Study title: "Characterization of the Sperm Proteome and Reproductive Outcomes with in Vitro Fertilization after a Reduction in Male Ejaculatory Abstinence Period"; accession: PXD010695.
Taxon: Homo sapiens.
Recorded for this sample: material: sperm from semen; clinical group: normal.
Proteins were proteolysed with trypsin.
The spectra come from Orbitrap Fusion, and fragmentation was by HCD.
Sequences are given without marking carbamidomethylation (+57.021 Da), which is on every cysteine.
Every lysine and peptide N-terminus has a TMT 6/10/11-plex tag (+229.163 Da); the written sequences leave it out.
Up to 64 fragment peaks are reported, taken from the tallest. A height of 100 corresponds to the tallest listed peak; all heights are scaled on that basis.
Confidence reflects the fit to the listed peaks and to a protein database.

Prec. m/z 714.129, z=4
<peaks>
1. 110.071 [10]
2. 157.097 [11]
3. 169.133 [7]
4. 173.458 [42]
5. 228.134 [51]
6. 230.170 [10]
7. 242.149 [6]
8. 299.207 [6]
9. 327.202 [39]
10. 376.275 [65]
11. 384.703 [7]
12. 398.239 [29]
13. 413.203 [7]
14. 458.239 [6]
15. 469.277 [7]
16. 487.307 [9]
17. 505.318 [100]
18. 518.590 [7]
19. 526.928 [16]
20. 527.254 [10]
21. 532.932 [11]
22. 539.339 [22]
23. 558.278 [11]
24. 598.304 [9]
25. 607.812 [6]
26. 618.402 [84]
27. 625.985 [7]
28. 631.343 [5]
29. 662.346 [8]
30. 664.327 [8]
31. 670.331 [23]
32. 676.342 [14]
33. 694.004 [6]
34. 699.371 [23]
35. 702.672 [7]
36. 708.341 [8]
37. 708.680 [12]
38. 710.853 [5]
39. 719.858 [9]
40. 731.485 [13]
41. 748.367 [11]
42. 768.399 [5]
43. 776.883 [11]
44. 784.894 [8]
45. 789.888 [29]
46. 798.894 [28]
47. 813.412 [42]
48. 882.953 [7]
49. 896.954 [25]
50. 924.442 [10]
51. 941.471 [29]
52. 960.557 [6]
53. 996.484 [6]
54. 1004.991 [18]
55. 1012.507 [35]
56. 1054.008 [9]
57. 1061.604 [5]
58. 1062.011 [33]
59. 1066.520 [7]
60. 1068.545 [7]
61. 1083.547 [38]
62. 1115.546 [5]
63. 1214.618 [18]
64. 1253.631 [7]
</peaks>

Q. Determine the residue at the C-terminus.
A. Lysine, symbol K.

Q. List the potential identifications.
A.
1) LCQHFEAVHSGTPVTN(+0.98)NLLEK: highly likely, 85%
2) LCQHFEAVHSGTPVTNN(+0.98)LLEK: less likely, 15%
The site of the modification is ambiguous.

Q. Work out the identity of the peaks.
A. Imm-H = 110.07; internal-NL = 228.13; whole tag = 230.17; y1 = 376.28; b4^2 = 384.70; internal-PVTN(+0.98) = 413.20; b5^2 = 458.24; y2-H2O = 487.31; y2 = 505.32; b12^3 = 532.93; b7^2 = 558.28; b14^3 = 598.30; b8^2 = 607.81; y3 = 618.40; b3 = 631.34; b16^3 = 670.33; b9^2 = 676.34; b17^3 = 708.34; b17^3 M+1 = 708.68; b10-H2O^2 = 710.85; b10^2 = 719.86; y4 = 731.49; b11^2 = 748.37; b4 = 768.40; b12-H2O^2 = 789.89; b12^2 = 798.89; b14^2 = 896.95; y6 = 960.56; b16-NH3^2 = 996.48; b16^2 = 1004.99; y7 = 1061.60; b17^2 = 1062.01; b7 = 1115.55; b8 = 1214.62